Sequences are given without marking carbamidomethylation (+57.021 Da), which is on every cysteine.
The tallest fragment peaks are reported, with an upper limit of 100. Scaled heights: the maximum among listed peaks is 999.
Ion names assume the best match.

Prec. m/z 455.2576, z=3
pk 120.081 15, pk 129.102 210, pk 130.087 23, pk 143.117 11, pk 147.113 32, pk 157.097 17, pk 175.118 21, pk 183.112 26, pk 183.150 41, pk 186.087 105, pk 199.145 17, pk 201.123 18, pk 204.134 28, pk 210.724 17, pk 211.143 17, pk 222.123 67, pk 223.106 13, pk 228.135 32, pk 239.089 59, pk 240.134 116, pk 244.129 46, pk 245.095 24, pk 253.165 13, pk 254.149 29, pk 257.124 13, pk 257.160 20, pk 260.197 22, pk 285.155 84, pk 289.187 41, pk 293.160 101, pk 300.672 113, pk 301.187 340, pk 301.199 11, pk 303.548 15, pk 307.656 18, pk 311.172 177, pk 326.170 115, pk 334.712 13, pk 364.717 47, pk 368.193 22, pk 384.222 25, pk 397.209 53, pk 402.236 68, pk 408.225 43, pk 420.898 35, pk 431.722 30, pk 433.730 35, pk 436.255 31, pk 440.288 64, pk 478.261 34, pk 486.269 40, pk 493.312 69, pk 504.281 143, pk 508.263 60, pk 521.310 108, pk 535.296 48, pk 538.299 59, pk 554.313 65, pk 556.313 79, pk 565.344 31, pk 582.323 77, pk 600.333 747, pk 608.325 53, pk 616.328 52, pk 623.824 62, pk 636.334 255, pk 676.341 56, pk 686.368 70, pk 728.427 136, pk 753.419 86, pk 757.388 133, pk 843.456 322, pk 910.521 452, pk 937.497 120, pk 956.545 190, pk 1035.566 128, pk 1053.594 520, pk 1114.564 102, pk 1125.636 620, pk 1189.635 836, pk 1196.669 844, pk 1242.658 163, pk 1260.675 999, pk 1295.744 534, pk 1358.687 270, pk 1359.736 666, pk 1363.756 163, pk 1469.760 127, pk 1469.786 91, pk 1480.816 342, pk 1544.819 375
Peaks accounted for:
* 147.113 = y1
* 204.134 = y2
* 301.187 = y3
* 402.236 = y4
* 600.333 = y6
* 300.672 = y6^2
* 728.427 = y7
* 364.717 = y7^2
* 843.456 = y8
* 956.545 = y9
* 1053.594 = y10
* 240.134 = b2
* 311.172 = b3
* 408.225 = b4
* 521.310 = b5
* 636.334 = b6
* 129.102 = y1-H2O
* 130.087 = y1-NH3
* 384.222 = y4-H2O
* 582.323 = y6-H2O
* 222.123 = b2-H2O
* 223.106 = b2-NH3
* 293.160 = b3-H2O
* 504.281 = b5-NH3
* 493.312 = a5
* 1363.756 = prec
* 326.170 = internal-PLD
* 397.209 = internal-APLD
Suggested sequence: [Gln->pyro-Glu]-QKAPLDKPTTPGK (99%)
Calculated mass: 1362.7507 Da
Matched intensity: 33%
Protein's organism: Chlamydomonas reinhardtii
Stretches of unproven order: Q1-K2, P8-T9

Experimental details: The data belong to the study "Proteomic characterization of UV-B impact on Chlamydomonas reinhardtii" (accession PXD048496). Taxonomy: Chlamydomonas reinhardtii. Digestion was done with trypsin. Data acquired on Q Exactive HF.